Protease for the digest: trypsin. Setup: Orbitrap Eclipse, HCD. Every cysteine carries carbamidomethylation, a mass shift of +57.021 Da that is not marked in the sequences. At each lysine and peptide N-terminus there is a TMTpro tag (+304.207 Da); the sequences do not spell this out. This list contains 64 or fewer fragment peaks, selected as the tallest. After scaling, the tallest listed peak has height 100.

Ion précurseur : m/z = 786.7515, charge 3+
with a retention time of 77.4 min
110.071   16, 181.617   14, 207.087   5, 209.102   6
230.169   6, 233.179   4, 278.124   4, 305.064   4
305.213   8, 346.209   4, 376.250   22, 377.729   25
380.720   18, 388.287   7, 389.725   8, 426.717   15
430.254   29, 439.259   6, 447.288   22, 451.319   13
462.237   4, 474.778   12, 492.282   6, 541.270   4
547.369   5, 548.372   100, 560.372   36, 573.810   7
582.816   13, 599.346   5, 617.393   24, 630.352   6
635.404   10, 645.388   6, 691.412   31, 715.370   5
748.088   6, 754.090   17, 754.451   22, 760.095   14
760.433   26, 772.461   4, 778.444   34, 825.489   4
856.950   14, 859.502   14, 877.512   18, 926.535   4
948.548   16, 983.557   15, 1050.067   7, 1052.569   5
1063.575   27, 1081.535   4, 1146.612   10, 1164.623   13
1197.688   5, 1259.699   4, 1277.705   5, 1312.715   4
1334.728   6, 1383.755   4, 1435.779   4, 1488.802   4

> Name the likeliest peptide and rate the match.
AALMSVADTLGTAHS[+79.9663]PK - 99%

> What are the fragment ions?
ion	m/z
y1	451.319
y2	548.372
y3	715.370
y4^2	426.717
y5^2	462.237
y7	1081.535
y7^2	541.270
b1	376.250
b2	447.288
b3	560.372
b4	691.412
b5	778.444
b6	877.512
b7	948.548
b8	1063.575
b9	1164.623
b10	1277.705
b11	1334.728
b12	1435.779
y3-H3PO4	617.393
y4-H3PO4	754.451
y4-H3PO4^2	377.729
y5-H3PO4	825.489
y6-H3PO4	926.535
y7-H3PO4	983.557
y7-H3PO4^2	492.282
y9-H3PO4	1197.688
y9-H3PO4^2	599.346
y10-H3PO4	1312.715
y11-H3PO4	1383.755
b5-H2O	760.433
b6-H2O	859.502
b9-H2O	1146.612
b10-H2O	1259.699
b13-H2O	1488.802
b15-H3PO4^2	856.950
precursor-H3PO4^3	754.090
internal AH	209.102
internal HS[+79.9663]	305.064
immonium H	110.071
whole tag	305.213

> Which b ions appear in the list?
b1, b2, b3, b4, b5, b6, b7, b8, b9, b10, b11 and b12.

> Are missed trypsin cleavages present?
None were missed.

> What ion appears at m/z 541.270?
The signal at m/z 541.270 corresponds to y7^2, namely the last 7 residues (GTAHSPK), charge 2+.

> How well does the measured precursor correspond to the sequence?
Referenced to the computed m/z of 786.7510, the error is +0.7 ppm.